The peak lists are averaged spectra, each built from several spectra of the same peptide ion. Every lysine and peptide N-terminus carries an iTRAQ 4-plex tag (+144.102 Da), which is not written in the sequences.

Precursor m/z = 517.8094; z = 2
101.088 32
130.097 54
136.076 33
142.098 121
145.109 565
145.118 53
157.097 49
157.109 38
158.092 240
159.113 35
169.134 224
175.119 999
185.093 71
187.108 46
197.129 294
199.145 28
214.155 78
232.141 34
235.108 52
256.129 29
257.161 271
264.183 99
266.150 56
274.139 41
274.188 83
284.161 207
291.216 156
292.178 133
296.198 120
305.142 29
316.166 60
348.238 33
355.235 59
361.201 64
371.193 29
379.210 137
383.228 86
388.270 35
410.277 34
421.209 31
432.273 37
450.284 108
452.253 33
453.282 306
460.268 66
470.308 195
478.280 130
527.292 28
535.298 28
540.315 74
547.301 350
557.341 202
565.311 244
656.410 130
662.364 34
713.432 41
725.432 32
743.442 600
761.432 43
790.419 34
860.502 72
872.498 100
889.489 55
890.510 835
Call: FSVSPVVR, 99%
Modifications: only the fixed ones; Monoisotopic mass: 1033.6042 Da; Share of listed intensity explained: 76%; Backbone bonds with an ion: 7 of 7; Protein match: Elongation factor 2 (LOS1, Q9ASR1); Taxon: Arabidopsis thaliana
Ions assigned:
| m/z | ion |
|---|---|
| 145.109 | whole tag |
| 157.097 | int(SP-28) |
| 157.109 | y1-18 |
| 158.092 | y1-17 |
| 159.113 | int(SV-28) |
| 169.134 | int(PV-28) |
| 175.119 | y1 |
| 185.093 | int(SP) |
| 187.108 | int(SV) |
| 197.129 | int(PV) |
| 199.145 | int(VV) |
| 256.129 | int(SVS-18) |
| 257.161 | y2-17 |
| 264.183 | a1 |
| 266.150 | int(VSP-18) |
| 274.139 | int(SVS) |
| 274.188 | y2 |
| 284.161 | int(VSP) |
| 292.178 | b1 |
| 296.198 | int(PVV) |
| 361.201 | b2-18 |
| 371.193 | int(SVSP) |
| 379.210 | b2 |
| 383.228 | int(VSPV) |
| 450.284 | a3 |
| 453.282 | y4-17 |
| 460.268 | b3-18 |
| 470.308 | y4 |
| 478.280 | b3 |
| 540.315 | y5-17 |
| 547.301 | b4-18 |
| 557.341 | y5 |
| 565.311 | b4 |
| 656.410 | y6 |
| 662.364 | b5 |
| 725.432 | y7-18 |
| 743.442 | y7 |
| 761.432 | b6 |
| 860.502 | b7 |

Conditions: The sample material stems from Arabidopsis thaliana. Fragmentation by HCD.